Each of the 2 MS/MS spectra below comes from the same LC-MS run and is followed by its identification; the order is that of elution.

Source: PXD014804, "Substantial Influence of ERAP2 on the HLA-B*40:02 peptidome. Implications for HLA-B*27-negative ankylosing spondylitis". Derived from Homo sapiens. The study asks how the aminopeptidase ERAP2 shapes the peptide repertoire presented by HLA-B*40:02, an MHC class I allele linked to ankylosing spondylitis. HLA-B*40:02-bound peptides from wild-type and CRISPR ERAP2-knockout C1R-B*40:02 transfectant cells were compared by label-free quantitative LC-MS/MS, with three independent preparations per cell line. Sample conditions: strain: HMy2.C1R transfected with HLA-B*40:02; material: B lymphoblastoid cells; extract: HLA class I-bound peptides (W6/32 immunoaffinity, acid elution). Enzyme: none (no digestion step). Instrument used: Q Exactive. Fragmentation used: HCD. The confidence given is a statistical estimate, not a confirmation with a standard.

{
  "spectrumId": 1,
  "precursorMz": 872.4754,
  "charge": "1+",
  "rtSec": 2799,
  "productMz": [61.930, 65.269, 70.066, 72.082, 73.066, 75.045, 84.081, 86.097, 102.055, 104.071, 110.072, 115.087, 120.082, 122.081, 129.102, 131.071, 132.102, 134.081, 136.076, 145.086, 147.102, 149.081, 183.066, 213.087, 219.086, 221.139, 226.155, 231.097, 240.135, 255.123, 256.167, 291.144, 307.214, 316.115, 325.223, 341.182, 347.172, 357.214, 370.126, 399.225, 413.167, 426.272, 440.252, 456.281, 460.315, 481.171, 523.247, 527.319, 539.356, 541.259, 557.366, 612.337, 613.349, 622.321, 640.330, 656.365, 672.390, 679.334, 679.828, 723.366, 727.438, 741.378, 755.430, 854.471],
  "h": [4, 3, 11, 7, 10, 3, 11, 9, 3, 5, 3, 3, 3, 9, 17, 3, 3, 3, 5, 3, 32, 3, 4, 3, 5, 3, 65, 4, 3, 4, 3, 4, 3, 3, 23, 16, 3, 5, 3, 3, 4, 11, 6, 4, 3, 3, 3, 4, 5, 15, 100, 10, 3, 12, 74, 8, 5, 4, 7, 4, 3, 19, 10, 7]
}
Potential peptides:
1. AEDPKVTL [confident]
Fragment assignments: 70.066 -> imm(P); 72.082 -> imm(V); 84.081 -> imm(K-NH3); 86.097 -> imm(L/I); 102.055 -> imm(E); 132.102 -> y1; 213.087 -> int DP; 226.155 -> int PK; 316.115 -> b3; 325.223 -> int PKV; 341.182 -> int DPK; 413.167 -> b4; 426.272 -> int PKVT; 440.252 -> int DPKV; 460.315 -> y4; 523.247 -> b5-H2O; 539.356 -> y5-H2O; 541.259 -> b5; 557.366 -> y5; 612.337 -> a6; 622.321 -> b6-H2O; 640.330 -> b6; 672.390 -> y6; 723.366 -> b7-H2O; 741.378 -> b7

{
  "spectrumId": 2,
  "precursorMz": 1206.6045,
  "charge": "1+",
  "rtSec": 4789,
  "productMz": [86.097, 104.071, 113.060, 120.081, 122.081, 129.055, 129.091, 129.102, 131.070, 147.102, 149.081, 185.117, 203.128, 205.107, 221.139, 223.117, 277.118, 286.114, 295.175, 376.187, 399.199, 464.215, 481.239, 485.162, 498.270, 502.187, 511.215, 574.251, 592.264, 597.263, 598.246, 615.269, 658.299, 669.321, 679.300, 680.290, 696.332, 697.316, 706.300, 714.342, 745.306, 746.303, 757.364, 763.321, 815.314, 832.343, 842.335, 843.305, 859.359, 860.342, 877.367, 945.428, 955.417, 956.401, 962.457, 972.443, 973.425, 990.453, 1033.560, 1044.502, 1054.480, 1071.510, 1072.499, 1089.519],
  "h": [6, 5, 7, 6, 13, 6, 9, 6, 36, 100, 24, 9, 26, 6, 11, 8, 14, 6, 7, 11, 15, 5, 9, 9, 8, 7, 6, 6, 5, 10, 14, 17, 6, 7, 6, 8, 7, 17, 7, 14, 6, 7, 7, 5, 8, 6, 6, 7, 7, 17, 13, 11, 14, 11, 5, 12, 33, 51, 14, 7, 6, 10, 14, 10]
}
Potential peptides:
1. FEVSENGNLVV [confident]
Fragment assignments: 86.097 -> imm(L/I); 120.081 -> imm(F); 277.118 -> b2; 286.114 -> int NGN; 376.187 -> b3; 399.199 -> int NGNL; 574.251 -> b5-H2O; 592.264 -> b5; 706.300 -> b6; 745.306 -> b7-H2O; 746.303 -> b7-NH3; 763.321 -> b7; 859.359 -> b8-H2O; 860.342 -> b8-NH3; 877.367 -> b8; 962.457 -> a9; 972.443 -> b9-H2O; 973.425 -> b9-NH3; 990.453 -> b9; 1071.510 -> b10-H2O; 1072.499 -> b10-NH3; 1089.519 -> b10